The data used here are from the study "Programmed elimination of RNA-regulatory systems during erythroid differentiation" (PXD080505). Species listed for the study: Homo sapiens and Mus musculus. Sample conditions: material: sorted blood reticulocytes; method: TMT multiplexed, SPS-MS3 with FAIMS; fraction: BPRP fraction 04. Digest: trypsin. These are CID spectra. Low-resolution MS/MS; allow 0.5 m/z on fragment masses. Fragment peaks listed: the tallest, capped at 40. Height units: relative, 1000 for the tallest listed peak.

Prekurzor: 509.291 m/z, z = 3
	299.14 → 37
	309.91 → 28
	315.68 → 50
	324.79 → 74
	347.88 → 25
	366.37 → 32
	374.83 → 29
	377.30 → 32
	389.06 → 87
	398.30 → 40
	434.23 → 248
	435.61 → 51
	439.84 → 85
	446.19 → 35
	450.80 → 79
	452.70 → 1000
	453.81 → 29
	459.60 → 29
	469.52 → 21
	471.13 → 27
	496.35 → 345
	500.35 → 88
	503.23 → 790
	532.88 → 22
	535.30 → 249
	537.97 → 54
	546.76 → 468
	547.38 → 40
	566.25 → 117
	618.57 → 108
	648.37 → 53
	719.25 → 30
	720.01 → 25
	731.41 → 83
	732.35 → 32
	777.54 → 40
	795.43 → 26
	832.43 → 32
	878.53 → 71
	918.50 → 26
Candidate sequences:
  (+229.16)-QFLLFLTGSDR (0.99)
Modifications: a TMT 6/10/11-plex tag on the N-terminus | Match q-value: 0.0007 | Residues whose order the peaks leave open: Q1-L4, S9-R11
Fragment annotation: {"324.79": "y6 2+", "377.30": "y3", "398.30": "y7 2+", "434.23": "y4", "439.84": "b5 2+", "496.35": "b6 2+", "503.23": "precursor-H2O 3+", "535.30": "y5", "546.76": "b7 2+", "566.25": "b8-H2O 2+", "618.57": "b3 or b9 2+", "648.37": "y6", "731.41": "b4", "732.35": "b4 isotope", "795.43": "y7", "878.53": "b5"}